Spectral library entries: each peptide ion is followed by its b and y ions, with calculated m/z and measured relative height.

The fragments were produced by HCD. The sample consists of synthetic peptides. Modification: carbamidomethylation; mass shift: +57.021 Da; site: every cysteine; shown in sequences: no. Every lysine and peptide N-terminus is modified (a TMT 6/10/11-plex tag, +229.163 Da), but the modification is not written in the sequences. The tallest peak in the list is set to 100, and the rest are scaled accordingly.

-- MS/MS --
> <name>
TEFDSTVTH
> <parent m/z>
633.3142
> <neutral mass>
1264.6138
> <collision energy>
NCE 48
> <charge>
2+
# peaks
[156.077,100] y1 | [257.124,13] y2
[331.218,16] b1 | [460.260,43] b2
[607.329,16] b3 | [722.356,83] b4
[809.388,23] b5 | [910.436,5] b6

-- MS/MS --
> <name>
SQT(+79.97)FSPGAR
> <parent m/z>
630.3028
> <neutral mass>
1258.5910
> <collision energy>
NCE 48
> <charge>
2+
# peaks
[175.119,100] y1 | [246.156,7] y2
[303.178,4] y3 | [317.202,49] b1
[400.230,56] y4 | [445.261,29] b2
[487.262,16] y5 | [634.331,16] y6

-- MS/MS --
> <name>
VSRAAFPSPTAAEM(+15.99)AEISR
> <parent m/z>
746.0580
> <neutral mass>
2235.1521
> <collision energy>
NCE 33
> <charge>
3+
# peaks
[175.119,100] y1 | [262.151,25] y2
[286.690,33] b3++ | [322.208,12] b4++
[329.239,25] b1 | [357.727,31] b5++
[375.235,59] y3 | [416.271,7] b2
[426.200,4] y7++ | [431.261,56] b6++
[479.787,36] b7++ | [504.278,23] y4
[523.303,68] b8++ | [571.830,9] b9++
[572.372,8] b3 | [575.315,56] y5
[596.287,5] y11++ | [622.353,77] b10++
[643.409,5] b4 | [657.872,91] b11++
[693.391,80] b12++ | [714.446,29] b5
[722.350,7] y6 | [757.912,83] b13++
[831.430,9] b14++ | [851.393,5] y7
[861.514,55] b6 | [866.948,3] b15++
[931.469,13] b16++ | [954.468,3] y18++
[993.467,11] y9 | [1031.527,32] b18++
[1045.599,36] b8 | [1094.515,7] y10
[1191.567,8] y11 | [1243.700,5] b10
[1278.599,3] y12 | [1314.737,5] b11
[1375.652,3] y13 | [1514.816,4] b13